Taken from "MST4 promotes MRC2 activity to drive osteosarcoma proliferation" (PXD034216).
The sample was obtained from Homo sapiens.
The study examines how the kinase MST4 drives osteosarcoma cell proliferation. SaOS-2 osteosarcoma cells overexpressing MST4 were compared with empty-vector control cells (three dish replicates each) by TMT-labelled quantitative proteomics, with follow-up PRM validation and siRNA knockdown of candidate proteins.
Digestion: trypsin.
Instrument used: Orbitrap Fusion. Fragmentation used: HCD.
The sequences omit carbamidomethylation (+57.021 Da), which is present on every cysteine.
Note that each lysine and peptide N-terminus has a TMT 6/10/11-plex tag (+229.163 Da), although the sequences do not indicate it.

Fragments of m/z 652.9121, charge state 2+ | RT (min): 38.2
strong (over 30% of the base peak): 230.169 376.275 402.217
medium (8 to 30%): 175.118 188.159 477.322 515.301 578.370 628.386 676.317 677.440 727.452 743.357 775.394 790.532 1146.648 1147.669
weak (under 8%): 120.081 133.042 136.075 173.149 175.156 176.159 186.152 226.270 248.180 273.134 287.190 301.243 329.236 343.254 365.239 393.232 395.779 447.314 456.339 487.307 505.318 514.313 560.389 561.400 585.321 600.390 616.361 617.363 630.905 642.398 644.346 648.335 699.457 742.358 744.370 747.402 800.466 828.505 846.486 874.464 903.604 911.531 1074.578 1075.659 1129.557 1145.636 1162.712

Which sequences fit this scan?
GDIIVTTK
Est. probability: 99%

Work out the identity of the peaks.
230.169 cleaved tag, 287.190 b(1), 376.275 y(1), 402.217 b(2), 477.322 y(2), 487.307 a(3), 515.301 b(3), 578.370 y(3), 600.390 a(4), 628.386 b(4), 677.440 y(4), 699.457 a(5), 727.452 b(5), 828.505 b(6), 903.604 y(6), 911.531 b(7)-H2O

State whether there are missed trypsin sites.
Zero.

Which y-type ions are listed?
y1, y2, y3, y4 and y6.

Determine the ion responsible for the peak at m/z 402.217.
Ion: b(2). m/z: 402.217. Corresponds to the first 2 residues (GD), charge 1+.